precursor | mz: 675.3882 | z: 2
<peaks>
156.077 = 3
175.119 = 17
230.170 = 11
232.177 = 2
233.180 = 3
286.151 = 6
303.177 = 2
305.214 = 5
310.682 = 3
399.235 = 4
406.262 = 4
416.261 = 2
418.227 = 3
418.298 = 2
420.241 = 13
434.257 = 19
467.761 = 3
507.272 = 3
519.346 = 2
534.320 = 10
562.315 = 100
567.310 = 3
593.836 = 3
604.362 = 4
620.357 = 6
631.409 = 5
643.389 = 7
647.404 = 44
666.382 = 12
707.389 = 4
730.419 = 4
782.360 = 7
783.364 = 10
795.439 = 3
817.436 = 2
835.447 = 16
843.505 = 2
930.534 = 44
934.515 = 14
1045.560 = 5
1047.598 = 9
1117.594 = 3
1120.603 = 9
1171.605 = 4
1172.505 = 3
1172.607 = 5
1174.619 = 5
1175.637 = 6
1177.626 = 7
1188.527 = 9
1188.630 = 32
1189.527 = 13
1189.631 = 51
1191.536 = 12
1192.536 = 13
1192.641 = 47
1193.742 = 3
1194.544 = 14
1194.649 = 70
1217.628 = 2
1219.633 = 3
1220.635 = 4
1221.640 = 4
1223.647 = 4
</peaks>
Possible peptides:
1. (+304.21)-DSLSQVLQR: 0.99
Modified residues: a TMTpro tag on the N-terminus; Elemental formula: C51[13C]7H101N15[15N]2O19; Monoisotopic mass: 1348.7635 Da; Error: -1.2 ppm; Intensity explained: 23%; Bond coverage: 8 of 8; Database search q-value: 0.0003; Protein: Biogenesis of lysosome-related organelles complex 1 subunit 5 (BLOC1S5, Q8TDH9); Residues: 100-108; Precursor neutral mass: 1348.762 Da; Order taken from the database: none
Fragment ions: 930.534 -> y8, 175.119 -> y1, 835.447 -> b5, 934.515 -> b6, 420.241 -> b1, 666.382 -> prec-H2O^2+, 1047.598 -> b7, 643.389 -> y5, 286.151 -> y2-NH3, 620.357 -> b3, 305.214 -> tag ion, 730.419 -> y6, 707.389 -> b4, 399.235 -> y3-NH3, 507.272 -> b2, 843.505 -> y7, 416.261 -> y3, 817.436 -> b5-H2O, 303.177 -> y2

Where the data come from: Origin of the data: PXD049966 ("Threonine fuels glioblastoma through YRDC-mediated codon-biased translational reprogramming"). The material is from Homo sapiens. Recorded for this sample: strain: GSC456; material: glioblastoma stem cells; health: glioblastoma; fraction: 04. Digestion of the proteins employed trypsin. Peptides were fragmented with HCD and the spectra were recorded on Orbitrap Fusion Lumos.